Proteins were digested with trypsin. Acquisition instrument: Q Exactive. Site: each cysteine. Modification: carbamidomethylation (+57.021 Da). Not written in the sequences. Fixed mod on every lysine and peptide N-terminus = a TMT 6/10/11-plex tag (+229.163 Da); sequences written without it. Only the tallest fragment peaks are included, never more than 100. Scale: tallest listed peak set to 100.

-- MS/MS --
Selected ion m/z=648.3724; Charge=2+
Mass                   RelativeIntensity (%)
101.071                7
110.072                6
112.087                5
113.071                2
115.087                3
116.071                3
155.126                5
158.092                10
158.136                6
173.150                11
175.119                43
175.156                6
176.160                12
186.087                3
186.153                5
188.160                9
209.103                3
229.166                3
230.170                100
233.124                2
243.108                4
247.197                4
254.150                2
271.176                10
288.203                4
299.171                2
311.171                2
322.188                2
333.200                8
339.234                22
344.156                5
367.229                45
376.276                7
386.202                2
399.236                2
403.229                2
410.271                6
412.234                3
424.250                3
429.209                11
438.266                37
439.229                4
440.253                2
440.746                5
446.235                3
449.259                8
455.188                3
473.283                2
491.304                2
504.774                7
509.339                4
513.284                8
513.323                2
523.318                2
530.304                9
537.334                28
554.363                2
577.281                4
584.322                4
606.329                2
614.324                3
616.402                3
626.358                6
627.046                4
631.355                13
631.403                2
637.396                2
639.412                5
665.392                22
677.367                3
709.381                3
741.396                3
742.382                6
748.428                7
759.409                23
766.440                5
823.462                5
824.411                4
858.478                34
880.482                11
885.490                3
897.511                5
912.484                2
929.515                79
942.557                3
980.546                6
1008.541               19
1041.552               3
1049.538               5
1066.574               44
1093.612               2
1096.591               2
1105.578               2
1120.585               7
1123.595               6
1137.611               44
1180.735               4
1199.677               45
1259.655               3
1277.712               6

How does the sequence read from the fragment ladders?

From precursor m/z 648.3724 and charge 2+, the neutral mass comes to 1294.730 Da.

y series, C-terminal residue first, counted from water plus a proton (19.018):
y1 175.119: +156.101 = R
y2 288.203: +113.084 = L/I
y4 473.283: +185.080 = a gap that may be A + N, or G + Q (this step gives no order)
y5 530.304: +57.021 = G
y6 631.355: +101.051 = T
y7 759.409: +128.054 = Q
y8 858.478: +99.069 = V
y9 929.515: +71.037 = A
Mass difference, last y ion to MH+: 366.22 = H with the terminal +229.16

Here is the b series, read from the N-terminus and starting from a proton (1.007):
b1 367.229: +366.222 = H with the terminal +229.16
b2 438.266: +71.037 = A
b3 537.334: +99.068 = V
b4 665.392: +128.058 = Q
b5 766.440: +101.048 = T
b6 823.462: +57.022 = G
b7 880.482: +57.020 = G
b8 1008.541: +128.059 = Q
Final b -> MH+ less water: 269.19 = a gap that may be L/I + R (this step gives no order)

With a calculated mass of 1294.731 Da, HAVQTGGQLR is the matched peptide. The ladders do not distinguish L from I.

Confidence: secure
Assignments: 175.12 is y1 | 288.20 is y2 | 473.28 is y4 | 530.30 is y5 | 631.36 is y6 | 759.41 is y7 | 858.48 is y8 | 929.52 is y9 | 367.23 is b1 | 438.27 is b2 | 537.33 is b3 | 665.39 is b4 | 766.44 is b5 | 823.46 is b6 | 412.23 is b6²⁺ | 880.48 is b7 | 440.75 is b7²⁺ | 1008.54 is b8 | 504.77 is b8²⁺ | 158.09 is y1-NH3 | 271.18 is y2-NH3 | 399.24 is y3-NH3 | 614.32 is y6-NH3 | 741.40 is y7-H2O | 742.38 is y7-NH3 | 912.48 is y9-NH3 | 748.43 is b5-H2O | 403.23 is b6-H2O²⁺ | 339.23 is a1 | 410.27 is a2 | 509.34 is a3 | 637.40 is a4 | 980.55 is a8 | 186.09 is internal-GQ | 243.11 is internal-GGQ | 299.17 is internal-AVQ | 344.16 is internal-QTGG | 386.20 is internal-VQTG | 101.07 is imm. Q | 110.07 is imm. H | 112.09 is imm. R-NH3 | 230.17 is whole tag